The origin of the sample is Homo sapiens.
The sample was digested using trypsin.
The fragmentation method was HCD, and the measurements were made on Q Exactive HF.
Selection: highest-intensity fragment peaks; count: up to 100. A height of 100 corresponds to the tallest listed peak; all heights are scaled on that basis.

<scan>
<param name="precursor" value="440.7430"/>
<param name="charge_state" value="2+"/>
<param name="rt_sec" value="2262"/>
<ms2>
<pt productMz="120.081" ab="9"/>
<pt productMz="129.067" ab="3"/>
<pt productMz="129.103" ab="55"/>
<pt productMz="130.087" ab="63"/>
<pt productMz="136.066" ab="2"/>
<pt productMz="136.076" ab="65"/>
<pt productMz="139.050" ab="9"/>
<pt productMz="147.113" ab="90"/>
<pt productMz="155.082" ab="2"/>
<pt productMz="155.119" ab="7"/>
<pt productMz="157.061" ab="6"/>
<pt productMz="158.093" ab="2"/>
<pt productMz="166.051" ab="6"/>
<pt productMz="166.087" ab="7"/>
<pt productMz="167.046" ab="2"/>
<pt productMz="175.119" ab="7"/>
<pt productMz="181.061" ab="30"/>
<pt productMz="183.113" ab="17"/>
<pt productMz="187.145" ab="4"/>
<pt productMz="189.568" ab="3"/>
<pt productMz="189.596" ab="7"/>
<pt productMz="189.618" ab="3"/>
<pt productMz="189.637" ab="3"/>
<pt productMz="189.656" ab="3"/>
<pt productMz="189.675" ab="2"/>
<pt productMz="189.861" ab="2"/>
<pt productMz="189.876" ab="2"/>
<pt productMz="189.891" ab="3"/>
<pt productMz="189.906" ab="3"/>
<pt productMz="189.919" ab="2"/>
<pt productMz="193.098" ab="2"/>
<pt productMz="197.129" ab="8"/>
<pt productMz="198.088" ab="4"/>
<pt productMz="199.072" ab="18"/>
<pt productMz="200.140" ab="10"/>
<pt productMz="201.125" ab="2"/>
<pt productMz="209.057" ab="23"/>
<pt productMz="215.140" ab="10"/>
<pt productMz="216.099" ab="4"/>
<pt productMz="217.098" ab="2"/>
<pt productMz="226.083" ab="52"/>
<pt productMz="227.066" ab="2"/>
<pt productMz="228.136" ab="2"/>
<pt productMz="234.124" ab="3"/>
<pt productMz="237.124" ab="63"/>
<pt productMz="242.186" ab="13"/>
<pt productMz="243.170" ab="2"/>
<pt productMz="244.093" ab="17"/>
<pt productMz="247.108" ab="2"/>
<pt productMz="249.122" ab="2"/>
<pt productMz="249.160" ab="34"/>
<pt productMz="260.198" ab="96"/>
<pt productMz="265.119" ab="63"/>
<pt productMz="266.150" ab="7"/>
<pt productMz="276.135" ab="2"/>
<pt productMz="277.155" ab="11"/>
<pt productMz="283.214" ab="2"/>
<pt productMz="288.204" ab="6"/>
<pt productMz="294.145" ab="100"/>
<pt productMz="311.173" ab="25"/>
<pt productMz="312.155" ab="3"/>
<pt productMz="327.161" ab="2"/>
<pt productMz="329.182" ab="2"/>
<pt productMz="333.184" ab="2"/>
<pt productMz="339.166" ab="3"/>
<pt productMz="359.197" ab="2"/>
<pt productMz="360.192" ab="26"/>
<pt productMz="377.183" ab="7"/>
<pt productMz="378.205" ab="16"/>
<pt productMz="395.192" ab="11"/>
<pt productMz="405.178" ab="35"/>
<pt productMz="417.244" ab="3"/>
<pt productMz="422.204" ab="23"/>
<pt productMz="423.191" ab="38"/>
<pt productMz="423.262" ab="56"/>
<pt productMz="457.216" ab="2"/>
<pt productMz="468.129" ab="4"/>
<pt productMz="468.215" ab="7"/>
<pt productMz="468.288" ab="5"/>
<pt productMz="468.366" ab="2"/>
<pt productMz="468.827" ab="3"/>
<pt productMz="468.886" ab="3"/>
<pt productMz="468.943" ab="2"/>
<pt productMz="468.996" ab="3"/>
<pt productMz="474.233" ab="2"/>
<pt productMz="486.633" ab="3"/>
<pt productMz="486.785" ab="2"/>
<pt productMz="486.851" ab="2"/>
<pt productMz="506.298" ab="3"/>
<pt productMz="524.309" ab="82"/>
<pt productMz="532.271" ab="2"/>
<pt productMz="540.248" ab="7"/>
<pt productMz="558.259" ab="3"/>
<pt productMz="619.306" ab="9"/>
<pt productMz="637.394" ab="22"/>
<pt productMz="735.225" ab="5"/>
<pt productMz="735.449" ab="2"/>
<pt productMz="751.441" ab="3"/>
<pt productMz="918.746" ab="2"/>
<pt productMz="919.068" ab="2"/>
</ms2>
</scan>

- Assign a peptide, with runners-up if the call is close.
  ENITYLK (99%)

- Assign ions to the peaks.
  260.198 [y2], 147.113 [y1], 524.309 [y4], 136.076 [Imm-Y], 130.087 [y1-NH3], 423.262 [y3], 129.103 [y1-H2O], 226.083 [b2-H2O], 360.192 [int ITY-H2O], 637.394 [y5], 244.093 [b2], 378.205 [int ITY], 242.186 [y2-H2O], 216.099 [a2], 339.166 [b3-H2O], 506.298 [y4-H2O], 751.441 [y6], 243.170 [y2-NH3], 329.182 [a3], 227.066 [b2-NH3]

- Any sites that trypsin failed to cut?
  None present.